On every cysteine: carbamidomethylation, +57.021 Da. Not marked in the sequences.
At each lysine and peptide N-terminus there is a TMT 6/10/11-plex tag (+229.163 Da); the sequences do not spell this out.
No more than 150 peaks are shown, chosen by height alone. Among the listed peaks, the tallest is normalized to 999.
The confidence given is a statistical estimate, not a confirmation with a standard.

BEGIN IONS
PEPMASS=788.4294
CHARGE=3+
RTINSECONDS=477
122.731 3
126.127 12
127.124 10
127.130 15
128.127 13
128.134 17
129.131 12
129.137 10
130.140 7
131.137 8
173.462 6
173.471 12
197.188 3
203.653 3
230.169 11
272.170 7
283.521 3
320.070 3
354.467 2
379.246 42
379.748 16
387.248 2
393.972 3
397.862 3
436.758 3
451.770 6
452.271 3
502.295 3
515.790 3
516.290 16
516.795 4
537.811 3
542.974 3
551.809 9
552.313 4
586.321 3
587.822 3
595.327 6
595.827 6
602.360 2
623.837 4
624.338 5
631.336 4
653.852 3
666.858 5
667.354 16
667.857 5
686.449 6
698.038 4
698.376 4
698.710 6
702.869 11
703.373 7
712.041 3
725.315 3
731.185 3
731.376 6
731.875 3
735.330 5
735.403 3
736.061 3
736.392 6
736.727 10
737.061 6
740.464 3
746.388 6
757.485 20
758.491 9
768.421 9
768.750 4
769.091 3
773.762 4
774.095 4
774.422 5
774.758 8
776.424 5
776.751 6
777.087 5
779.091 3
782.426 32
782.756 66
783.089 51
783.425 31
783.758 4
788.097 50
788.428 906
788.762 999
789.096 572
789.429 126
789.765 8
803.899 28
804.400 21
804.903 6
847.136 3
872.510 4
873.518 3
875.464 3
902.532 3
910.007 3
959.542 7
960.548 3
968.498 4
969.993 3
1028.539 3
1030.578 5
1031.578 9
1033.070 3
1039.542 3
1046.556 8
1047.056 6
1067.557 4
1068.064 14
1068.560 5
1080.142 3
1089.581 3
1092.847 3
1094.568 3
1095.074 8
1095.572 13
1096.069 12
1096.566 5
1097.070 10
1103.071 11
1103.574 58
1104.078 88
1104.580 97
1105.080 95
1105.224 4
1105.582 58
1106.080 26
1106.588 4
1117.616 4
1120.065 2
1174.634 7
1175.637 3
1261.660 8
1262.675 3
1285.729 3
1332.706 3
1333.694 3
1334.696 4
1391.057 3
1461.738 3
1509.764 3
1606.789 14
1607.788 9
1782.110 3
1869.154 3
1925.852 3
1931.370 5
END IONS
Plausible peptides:
* GKEEEASGSASDAGKPR: very high
Modified residues: only the fixed ones
Calculated monoisotopic mass: 2362.2697 Da
Precursor error: -1.4 ppm
Matched intensity: 82%
Bond coverage: 13 of 16
From protein: Putative SCP160 protein (CTHT_0044100, G0S906)
Species: Chaetomium thermophilum
Measured neutral mass: 2362.266 Da
Peak assignments: 788.762 = precursor 3+ 13C | 788.428 = precursor 3+ | 789.096 = precursor 3+ 13C2 | 789.429 = precursor 3+ 13C3 | 782.756 = precursor-NH3 3+ | 783.089 = precursor-NH3 3+ 13C | 379.246 = y5 2+ | 782.426 = precursor-H2O 3+ | 783.425 = precursor-NH3 3+ 13C2 | 803.899 = b12 2+ | 804.400 = b12 2+ 13C | 757.485 = y5 | 128.134 = tag reporter | 379.748 = y5 2+ 13C | 516.290 = b5 2+ | 667.354 = b9 2+ | 127.130 = tag reporter | 1606.789 = b12 | 128.127 = tag reporter | 1095.572 = b16 2+ 13C | 129.131 = tag reporter | 126.127 = tag reporter | 1096.069 = b16 2+ 13C2 | 702.869 = b10 2+ | 230.169 = intact tag | 127.124 = tag reporter | 129.137 = tag reporter | 758.491 = y5 13C | 1031.578 = b5 | 1607.788 = b12 13C | 551.809 = b6 2+ | 1095.074 = b16 2+ | 1046.556 = b15 2+ | 1261.660 = y11 | 131.137 = tag reporter | 959.542 = y7 | 1174.634 = y10 | 130.140 = tag reporter | 703.373 = b10 2+ 13C | 272.170 = y2 | 451.770 = b4 2+ | 731.376 = y13 2+ | 746.388 = b11 2+ | 1047.056 = b15 2+ 13C | 595.327 = b7 2+ | 804.903 = b12 2+ 13C2 | 595.827 = b7 2+ 13C | 686.449 = y4 | 1096.566 = b16 2+ 13C3 | 1030.578 = y8 | 624.338 = b8 2+ 13C | 667.857 = b9 2+ 13C | 666.858 = y12 2+ | 623.837 = b8 2+ | 1117.616 = y9 | 516.795 = b5 2+ 13C | 552.313 = b6 2+ 13C | 872.510 = y6 | 1334.696 = b9 13C | 783.758 = precursor-NH3 3+ 13C3 | 631.336 = y11 2+ | 731.875 = y13 2+ 13C | 1175.637 = y10 13C | 587.822 = y10 2+ | 1461.738 = y13 | 1333.694 = b9 | 452.271 = b4 2+ 13C | 873.518 = y6 13C | 436.758 = y6 2+ | 1332.706 = y12 | 586.321 = b7-H2O 2+ | 902.532 = b4 | 515.790 = y8 2+ | 740.464 = y5-NH3 | 960.548 = y7 13C | 387.248 = b3 2+

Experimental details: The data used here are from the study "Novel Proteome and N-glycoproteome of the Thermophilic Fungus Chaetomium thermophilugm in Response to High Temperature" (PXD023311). The biological material was derived from Thermochaetoides thermophila. The sample: strain: CGMCC 3.17990; material: mycelium; medium: CCM medium; time: 3 days growth; temperature: 30, 50 and 55 °C mixed in one TMT set; fraction: 8. Cleavage enzyme: trypsin. Instrument used: Q Exactive Plus. Fragmentation used: HCD.